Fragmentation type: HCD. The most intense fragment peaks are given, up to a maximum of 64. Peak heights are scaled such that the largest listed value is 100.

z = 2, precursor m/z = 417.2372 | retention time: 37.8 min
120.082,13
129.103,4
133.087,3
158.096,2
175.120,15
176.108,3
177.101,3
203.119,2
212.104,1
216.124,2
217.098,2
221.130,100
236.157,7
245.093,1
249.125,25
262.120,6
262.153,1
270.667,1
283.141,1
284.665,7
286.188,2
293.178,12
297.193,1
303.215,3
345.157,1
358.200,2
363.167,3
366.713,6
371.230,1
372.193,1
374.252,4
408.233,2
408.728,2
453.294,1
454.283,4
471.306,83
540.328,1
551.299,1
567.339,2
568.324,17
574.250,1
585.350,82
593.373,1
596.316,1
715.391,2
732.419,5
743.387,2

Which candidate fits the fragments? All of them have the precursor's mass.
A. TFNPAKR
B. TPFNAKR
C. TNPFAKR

TFNPAKR (A).

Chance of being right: 99%
Marked peaks:
120.082  Imm-F
175.120  y1
212.104  int. NP
221.130  a2
236.157  y4 2+
249.125  b2
262.120  int. FN
283.141  int. NPA
284.665  y5-NH3 2+
286.188  y2-NH3
293.178  y5 2+
297.193  int. PAK
303.215  y2
345.157  b3-H2O
358.200  y6-NH3 2+
363.167  b3
366.713  y6 2+
374.252  y3
408.233  p-H2O 2+
408.728  p-NH3 2+
453.294  y4-H2O
454.283  y4-NH3
471.306  y4
568.324  y5-NH3
585.350  y5
715.391  y6-NH3
732.419  y6